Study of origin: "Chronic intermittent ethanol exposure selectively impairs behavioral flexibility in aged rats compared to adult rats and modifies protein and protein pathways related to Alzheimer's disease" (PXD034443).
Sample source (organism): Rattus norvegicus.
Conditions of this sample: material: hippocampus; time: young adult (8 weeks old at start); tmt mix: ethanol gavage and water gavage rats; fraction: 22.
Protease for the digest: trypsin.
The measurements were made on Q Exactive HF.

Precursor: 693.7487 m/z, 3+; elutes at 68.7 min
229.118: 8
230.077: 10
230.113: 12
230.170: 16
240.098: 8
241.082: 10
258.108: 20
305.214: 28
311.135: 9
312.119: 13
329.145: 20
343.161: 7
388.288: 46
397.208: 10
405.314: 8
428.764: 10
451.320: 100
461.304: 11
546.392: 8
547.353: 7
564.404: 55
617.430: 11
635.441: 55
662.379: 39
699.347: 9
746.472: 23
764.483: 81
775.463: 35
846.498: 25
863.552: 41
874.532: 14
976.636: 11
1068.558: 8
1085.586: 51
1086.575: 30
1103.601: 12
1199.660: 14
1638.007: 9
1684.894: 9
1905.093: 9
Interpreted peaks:
451.320: y1 +K[TMTpro]
564.404: y2 +L
635.441: y3 +A
764.483: y4 +E
863.552: y5 +V
976.636: y6 +L
1638.007: y9 +K[TMTpro]ND
258.108: b2 +QE
329.145: b3 +A
874.532: b5 +LK[TMTpro]
1103.601: b7 +ND
546.392: y2-18
617.430: y3-18
746.472: y4-18
240.098: b2-18
241.082: b2-17
311.135: b3-18
312.119: b3-17
428.764: b5-18^2+
1085.586: b7-18
1086.575: b7-17
1199.660: b8-17
230.113: a2
229.118: DL internal
230.077: ND internal
343.161: NDL internal
547.353: K[TMTpro]N internal
662.379: K[TMTpro]ND internal
775.463: LK[TMTpro]ND internal
305.214: whole tag
Putative IDs:
* QEALK[TMTpro]NDLVEALK[TMTpro] (99%)
Modified residues: a TMTpro tag on K5 and a TMTpro tag on K13; Formula: C80[13C]14H161N19[15N]4O28; Theoretical neutral mass: 2078.2233 Da; Mass error: +0.5 ppm; Intensity explained: 83%; Backbone bonds with an ion: 10 of 12; Source protein: F-actin-capping protein subunit beta (Capzb, Q5XI32); Position in protein: 255-267; Precursor neutral mass: 2078.224 Da; Order taken from the database: Q1-E2, N6-D7